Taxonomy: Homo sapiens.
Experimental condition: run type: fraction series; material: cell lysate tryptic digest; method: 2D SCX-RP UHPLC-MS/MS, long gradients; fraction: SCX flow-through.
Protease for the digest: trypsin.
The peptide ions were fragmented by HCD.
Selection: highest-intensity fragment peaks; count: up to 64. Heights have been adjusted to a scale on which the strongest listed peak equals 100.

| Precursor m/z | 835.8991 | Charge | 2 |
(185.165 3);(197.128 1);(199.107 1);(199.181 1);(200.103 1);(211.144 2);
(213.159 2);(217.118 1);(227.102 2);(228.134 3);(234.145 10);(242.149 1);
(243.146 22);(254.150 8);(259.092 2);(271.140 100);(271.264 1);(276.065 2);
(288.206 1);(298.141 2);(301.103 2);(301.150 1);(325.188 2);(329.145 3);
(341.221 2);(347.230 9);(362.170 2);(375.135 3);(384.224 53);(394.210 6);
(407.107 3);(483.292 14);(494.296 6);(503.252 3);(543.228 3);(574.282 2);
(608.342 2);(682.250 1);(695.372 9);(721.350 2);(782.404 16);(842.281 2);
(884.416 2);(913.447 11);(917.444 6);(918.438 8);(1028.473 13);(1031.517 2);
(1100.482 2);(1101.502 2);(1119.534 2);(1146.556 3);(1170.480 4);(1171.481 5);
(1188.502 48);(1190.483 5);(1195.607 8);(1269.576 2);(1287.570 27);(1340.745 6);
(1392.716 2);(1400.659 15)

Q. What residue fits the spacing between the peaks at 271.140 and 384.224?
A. A difference of 113.084 is observed; it matches leucine or isoleucine (L/I), residue mass 113.084.

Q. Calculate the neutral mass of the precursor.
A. Applying (m/z − 1.00728) × 2 yields 1669.784 Da.

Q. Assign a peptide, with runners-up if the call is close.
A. [Carbamyl]-GAVLVC[Carbamidomethyl]DMSSNFLSK (0.99)

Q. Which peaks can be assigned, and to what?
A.
  234.145 y2
  347.230 y3
  494.296 y4
  608.342 y5
  695.372 y6
  782.404 y7
  913.447 y8
  1028.473 y9
  1188.502 y10
  1287.570 y11
  1400.659 y12
  271.140 b3
  384.224 b4
  483.292 b5
  217.118 y2-NH3
  1171.481 y10-NH3
  243.146 a3
  185.165 int VL-CO
  213.159 int VL
  276.065 int C[Carbamidomethyl]D
  375.135 int VC[Carbamidomethyl]D
  407.107 int C[Carbamidomethyl]DM

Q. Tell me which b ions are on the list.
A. b3, b4 and b5.

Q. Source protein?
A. Phosphoserine aminotransferase (PSAT1, Q9Y617), residues 170 to 184.

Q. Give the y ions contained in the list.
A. y2, y3, y4, y5, y6, y7, y8, y9, y10, y11 and y12.

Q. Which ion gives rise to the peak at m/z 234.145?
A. Ion y2 is the peak at m/z 234.145: the last 2 residues (SK), charge 1+.